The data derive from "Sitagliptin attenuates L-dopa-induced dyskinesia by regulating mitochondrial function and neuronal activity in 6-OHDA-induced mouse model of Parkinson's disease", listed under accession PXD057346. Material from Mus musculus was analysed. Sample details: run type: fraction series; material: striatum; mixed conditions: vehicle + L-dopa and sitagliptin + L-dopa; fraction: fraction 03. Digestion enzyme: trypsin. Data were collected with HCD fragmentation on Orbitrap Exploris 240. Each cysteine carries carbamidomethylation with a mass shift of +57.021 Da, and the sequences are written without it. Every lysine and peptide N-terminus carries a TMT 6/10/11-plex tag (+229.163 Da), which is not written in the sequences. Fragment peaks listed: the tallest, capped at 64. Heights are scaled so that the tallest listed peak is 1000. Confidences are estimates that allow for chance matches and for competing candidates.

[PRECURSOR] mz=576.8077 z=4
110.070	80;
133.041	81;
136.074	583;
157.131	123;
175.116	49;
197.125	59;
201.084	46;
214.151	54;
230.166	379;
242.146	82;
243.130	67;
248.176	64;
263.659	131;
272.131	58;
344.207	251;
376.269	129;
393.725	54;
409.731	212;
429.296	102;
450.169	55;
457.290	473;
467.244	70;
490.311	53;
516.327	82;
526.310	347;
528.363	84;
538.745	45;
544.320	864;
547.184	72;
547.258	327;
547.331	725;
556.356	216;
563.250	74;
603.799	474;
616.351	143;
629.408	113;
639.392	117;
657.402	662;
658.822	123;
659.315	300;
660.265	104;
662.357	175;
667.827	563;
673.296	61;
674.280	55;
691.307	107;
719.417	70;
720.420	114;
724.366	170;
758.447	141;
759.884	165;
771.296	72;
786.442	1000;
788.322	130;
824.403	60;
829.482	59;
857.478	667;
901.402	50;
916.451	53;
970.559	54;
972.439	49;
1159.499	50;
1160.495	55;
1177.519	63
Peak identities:
133.041: C(cam) immonium
201.084: int EA
214.151: int IQ-CO
230.166: whole tag
242.146: int IQ
243.130: int LE
272.131: int DR
344.207: b1
376.269: y1
409.731: y5^2
429.296: a2
457.290: b2
467.244: y6^2
490.311: y2
516.327: a3
526.310: b3-H2O
538.745: y7-NH3^2
544.320: b3
547.184: int CDRD
547.258: y7^2
547.331: y3
603.799: y8^2
629.408: a4
639.392: b4-H2O
657.402: b4
658.822: y9-H2O^2
659.315: y9-NH3^2
662.357: y4
667.827: y9^2
724.366: y10^2
758.447: a5
759.884: y11^2
786.442: b5
824.403: y12^2
829.482: a6
857.478: b6
916.451: y6-NH3
970.559: b7
Shortlist: {"NLSLEAIQLCDRDGNK": "99%"}
Precursor error: -12.7 ppm | Matched intensity: 78% | Backbone bonds with an ion: 15 of 15 | Observed mass: 2303.202 Da